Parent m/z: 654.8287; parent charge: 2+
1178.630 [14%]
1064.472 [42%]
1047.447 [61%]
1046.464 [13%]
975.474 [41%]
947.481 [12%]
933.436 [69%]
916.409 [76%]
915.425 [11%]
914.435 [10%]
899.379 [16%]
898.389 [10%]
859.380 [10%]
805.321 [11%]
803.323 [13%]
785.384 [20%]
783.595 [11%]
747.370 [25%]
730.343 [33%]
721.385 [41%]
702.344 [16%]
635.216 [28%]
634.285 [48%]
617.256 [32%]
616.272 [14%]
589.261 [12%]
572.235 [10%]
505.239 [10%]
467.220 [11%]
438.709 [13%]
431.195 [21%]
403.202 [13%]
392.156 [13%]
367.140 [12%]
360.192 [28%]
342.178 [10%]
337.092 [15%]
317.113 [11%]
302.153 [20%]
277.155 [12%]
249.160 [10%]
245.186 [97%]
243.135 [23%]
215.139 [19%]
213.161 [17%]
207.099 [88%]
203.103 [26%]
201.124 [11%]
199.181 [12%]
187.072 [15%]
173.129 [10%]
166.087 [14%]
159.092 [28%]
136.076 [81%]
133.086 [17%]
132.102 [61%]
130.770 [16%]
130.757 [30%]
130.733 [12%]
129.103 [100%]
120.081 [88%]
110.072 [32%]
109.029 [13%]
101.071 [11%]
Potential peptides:
- LEYNNIEGMIL (confidence 0.99)
Modifications: none; Formula: C58H93N13O19S; Calculated mass: 1307.6431 Da; Error: -0.2 ppm; Bond coverage: 6 of 10; Protein's organism: Homo sapiens; Stretches of unproven order: L1-E2, Y3-N5, E7-G8
Annotated peaks:
132.10 y1
136.08 immonium Y
187.07 int EG
215.14 a2
243.14 b2
245.19 y2
302.15 int GMI
342.18 int NNI
392.16 int YNN
431.20 int IEGM
505.24 int YNNI
616.27 b5-H2O
617.26 b5-NH3
634.29 b5
730.34 b6-NH3
747.37 b6
859.38 b7-NH3
915.43 b8-H2O
916.41 b8-NH3
933.44 b8
1046.46 b9-H2O
1047.45 b9-NH3
1064.47 b9

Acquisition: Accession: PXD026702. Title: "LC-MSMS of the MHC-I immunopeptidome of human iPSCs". The sample was prepared from Homo sapiens. Cell pellets lysed in detergent buffer, MHC-I complexes immunoprecipitated with W6/32 beads, acid-eluted, peptides desalted on C18 stage tips; nanoLC C18 (56 or 106 min gradient) on Q Exactive HF, positive mode, top-20 DDA. Sample details: strain: Fibro-iPSC; material: cells; treatment: untreated; extract: MHC class I immunoprecipitation (W6/32). Enzyme: none (no digestion step). These spectra were measured on Q Exactive HF.